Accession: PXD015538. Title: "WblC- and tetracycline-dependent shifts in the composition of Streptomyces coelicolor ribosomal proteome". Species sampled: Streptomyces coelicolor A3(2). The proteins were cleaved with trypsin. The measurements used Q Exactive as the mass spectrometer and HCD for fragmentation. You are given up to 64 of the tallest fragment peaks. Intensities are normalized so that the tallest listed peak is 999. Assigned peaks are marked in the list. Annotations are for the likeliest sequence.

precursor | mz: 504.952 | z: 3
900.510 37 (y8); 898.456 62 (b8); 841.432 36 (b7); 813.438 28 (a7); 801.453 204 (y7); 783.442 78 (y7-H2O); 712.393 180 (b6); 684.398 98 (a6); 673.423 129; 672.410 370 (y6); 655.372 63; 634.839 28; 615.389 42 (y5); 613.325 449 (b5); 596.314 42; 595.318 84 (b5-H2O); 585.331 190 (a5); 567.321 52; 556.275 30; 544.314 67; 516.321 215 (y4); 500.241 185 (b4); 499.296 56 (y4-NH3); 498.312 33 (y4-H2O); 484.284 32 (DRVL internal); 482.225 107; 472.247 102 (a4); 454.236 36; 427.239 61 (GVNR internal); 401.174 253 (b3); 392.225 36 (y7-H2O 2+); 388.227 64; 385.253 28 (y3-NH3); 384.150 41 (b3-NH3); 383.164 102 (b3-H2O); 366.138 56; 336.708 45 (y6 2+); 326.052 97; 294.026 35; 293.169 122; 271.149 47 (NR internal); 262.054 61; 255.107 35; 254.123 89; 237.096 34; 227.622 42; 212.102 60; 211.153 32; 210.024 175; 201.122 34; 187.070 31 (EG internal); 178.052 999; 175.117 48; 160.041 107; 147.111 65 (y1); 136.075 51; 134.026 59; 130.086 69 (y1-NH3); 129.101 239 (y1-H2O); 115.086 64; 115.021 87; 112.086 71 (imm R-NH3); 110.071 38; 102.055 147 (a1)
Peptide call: EDRVLVEGVNRVK
Match confidence: 99%
Modifications: none
Bonds covered: 8 of 12
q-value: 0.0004
Protein: Large ribosomal subunit protein uL24 (rplX, Q9L0C9)
Residues: 30-42
Taxon: Streptomyces coelicolor
Order not fixed by the main ion series: E1-R3, N10-V12